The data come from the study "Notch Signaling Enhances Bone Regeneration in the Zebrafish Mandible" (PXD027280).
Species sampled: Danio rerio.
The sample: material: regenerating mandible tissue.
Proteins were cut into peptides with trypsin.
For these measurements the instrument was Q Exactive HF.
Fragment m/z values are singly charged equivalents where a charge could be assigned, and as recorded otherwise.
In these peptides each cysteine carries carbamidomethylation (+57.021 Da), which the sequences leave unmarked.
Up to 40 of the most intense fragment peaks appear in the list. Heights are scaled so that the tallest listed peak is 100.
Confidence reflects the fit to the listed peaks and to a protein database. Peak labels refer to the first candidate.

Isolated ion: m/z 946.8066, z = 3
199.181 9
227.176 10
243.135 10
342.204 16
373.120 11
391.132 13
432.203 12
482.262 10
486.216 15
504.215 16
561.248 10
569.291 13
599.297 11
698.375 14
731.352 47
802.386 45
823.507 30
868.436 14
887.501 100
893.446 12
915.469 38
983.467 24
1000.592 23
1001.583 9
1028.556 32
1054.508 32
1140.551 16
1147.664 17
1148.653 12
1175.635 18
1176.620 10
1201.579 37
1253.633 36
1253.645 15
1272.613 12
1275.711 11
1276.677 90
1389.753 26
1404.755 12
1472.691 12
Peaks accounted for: 482.26 [y4] | 569.29 [y5] | 868.44 [y8] | 983.47 [y9] | 1054.51 [y10] | 1201.58 [y11] | 1272.61 [y12] | 1472.69 [y14] | 698.38 [b6] | 1140.55 [b10] | 1253.63 [b11] | 486.22 [internal-DLEQ]
Potential peptides:
- VDLEQIQAENIIEAAFAN(+0.98)GELSFTSK 90%
Mods: deamidation on N18
Formula: C125H196N30O45
Matched intensity: 26%
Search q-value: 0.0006
Protein: Apolipoprotein Bb, tandem duplicate 1 isoform X1 (apobb.1, A0A8M2B7H0)
Protein positions: 1464-1489
Organism: Danio rerio
Precursor neutral mass: 2837.398 Da
Order not fixed by the main ion series: V1-I6, Q7-N10, E13-A14, G19-L21, F23-K26